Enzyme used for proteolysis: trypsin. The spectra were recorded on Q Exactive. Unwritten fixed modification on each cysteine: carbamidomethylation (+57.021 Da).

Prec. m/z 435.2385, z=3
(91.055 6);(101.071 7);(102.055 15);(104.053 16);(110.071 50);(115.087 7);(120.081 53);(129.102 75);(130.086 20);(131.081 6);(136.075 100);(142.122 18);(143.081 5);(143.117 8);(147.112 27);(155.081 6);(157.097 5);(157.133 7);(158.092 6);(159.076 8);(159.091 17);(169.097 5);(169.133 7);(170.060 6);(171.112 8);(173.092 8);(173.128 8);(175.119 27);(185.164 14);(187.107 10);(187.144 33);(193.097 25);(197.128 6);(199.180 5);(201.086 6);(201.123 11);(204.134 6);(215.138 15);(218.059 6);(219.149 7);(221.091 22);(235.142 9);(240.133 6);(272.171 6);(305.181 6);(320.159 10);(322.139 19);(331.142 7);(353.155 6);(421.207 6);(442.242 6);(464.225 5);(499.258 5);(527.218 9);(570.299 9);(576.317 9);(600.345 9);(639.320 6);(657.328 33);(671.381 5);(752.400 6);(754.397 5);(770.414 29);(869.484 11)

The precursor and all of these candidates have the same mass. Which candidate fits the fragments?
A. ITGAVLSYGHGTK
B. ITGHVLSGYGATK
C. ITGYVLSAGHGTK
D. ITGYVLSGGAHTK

Answer: C, ITGYVLSAGHGTK. Matched fragment ions of the b and y series: 5 for A, 2 for B, 9 for C and 6 for D.

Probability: 99%
Fragment annotation:
  147.11 y1
  305.18 y3
  442.24 y4
  499.26 y5
  570.30 y6
  657.33 y7
  770.41 y8
  869.48 y9
  215.14 b2
  129.10 y1-H2O
  130.09 y1-NH3
  639.32 y7-H2O
  320.16 y7-H2O++
  752.40 y8-H2O
  197.13 b2-H2O
  187.14 a2
  131.08 int(TG-CO)
  159.08 int(TG)
  173.13 int(LS-CO)
  193.10 int(GY-CO)
  201.12 int(LS)
  221.09 int(GY)
  322.14 int(TGY)
  353.16 int(SAGH)
  421.21 int(TGYV)
  110.07 imm H
  136.08 imm Y